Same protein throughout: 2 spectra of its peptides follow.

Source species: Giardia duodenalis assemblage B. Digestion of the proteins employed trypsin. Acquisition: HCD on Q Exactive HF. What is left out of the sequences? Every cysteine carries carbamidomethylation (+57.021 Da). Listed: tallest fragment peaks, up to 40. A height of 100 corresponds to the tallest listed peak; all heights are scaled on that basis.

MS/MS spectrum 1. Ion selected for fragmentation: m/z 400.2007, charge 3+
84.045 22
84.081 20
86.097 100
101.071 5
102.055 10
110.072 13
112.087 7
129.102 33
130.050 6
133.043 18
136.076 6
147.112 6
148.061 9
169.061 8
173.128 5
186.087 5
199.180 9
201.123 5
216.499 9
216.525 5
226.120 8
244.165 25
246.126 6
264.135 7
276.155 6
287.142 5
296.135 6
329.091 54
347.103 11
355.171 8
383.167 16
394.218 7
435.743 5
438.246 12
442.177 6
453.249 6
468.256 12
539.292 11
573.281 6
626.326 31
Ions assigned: y1 +K = 147.112 | y2 +P = 244.165 | y4 +GH = 438.246 | y5 +T = 539.292 | y6 +S = 626.326 | b3 +EGC = 347.103 | y1-H2O = 129.102 | b2-H2O = 169.061 | b3-H2O = 329.091 | b4-H2O = 442.177 | a1 = 102.055 | internal IS-CO = 173.128 | internal IS = 201.123 | internal TGH = 296.135 | internal STGH = 383.167 | Imm-E-H2O = 84.045 | Imm-K-NH3 = 84.081 | Imm-L/I = 86.097 | Imm-H = 110.072 | Imm-C(cam) = 133.043
Hits:
1) EGCLISTGHPK, 0.99

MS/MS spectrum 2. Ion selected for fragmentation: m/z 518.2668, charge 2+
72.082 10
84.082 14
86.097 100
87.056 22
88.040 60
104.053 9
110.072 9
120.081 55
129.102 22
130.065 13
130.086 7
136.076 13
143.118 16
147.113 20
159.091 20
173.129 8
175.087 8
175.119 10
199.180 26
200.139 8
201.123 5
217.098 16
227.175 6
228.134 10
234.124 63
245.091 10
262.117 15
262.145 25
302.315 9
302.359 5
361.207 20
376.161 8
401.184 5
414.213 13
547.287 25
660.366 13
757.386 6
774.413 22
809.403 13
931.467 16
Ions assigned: y1 +K = 147.113 | y3 +VD = 361.207 | y4 +W = 547.287 | y5 +I = 660.366 | y6 +N = 774.413 | b2 +NF = 262.117 | b3 +N = 376.161 | y1-H2O = 129.102 | y1-NH3 = 130.086 | y6-NH3 = 757.386 | b2-NH3 = 245.091 | a1 = 87.056 | a2 = 234.124 | internal NI-CO = 200.139 | internal NI = 228.134 | internal WVD = 401.184 | internal NIW = 414.213 | Imm-V = 72.082 | Imm-K-NH3 = 84.082 | Imm-L/I = 86.097 | Imm-D = 88.040 | Imm-F = 120.081 | Imm-W = 159.091
Hits:
1) NFNIWVDK, 0.99

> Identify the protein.
40S ribosomal protein S3 (QR46_4390, A0A132NNJ7).

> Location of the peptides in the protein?
NFNIWVDK (89-96), EGCLISTGHPK (160-170).

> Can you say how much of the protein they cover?
19 of 217 residues covered (9%).